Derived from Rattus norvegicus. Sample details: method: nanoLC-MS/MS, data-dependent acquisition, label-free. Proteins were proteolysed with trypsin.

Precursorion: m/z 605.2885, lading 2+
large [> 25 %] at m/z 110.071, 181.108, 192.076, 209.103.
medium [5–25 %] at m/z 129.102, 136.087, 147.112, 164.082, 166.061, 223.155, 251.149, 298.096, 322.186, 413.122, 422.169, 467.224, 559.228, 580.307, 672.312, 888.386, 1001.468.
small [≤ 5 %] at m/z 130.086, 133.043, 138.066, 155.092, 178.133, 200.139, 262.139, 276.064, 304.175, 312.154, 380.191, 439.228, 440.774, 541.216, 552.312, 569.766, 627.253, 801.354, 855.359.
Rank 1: AHLSELHC[+57.0215]DK
Confidence: 99%
Alternatives: none
Chemical formula: C50H80N16O17S; Monoisotopic mass: 1208.5608 Da; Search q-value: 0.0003; Measured neutral mass: 1208.562 Da; Peptide ends: one end was not made by the enzyme
Annotation: 110.071 H immonium, 129.102 y1-H2O, 130.086 y1-NH3, 133.043 C(cam) immonium, 147.112 y1, 181.108 a2, 209.103 b2, 223.155 int HL-CO, 251.149 int HL, 262.139 y2, 276.064 int C[+57.0215]D, 298.096 int HC[+57.0215], 304.175 b3-H2O, 322.186 b3, 380.191 int ELH, 413.122 int HC[+57.0215]D, 422.169 y3, 467.224 int HLSE, 541.216 y4-H2O, 559.228 y4, 569.766 y9²⁺, 672.312 y5, 801.354 y6, 888.386 y7, 1001.468 y8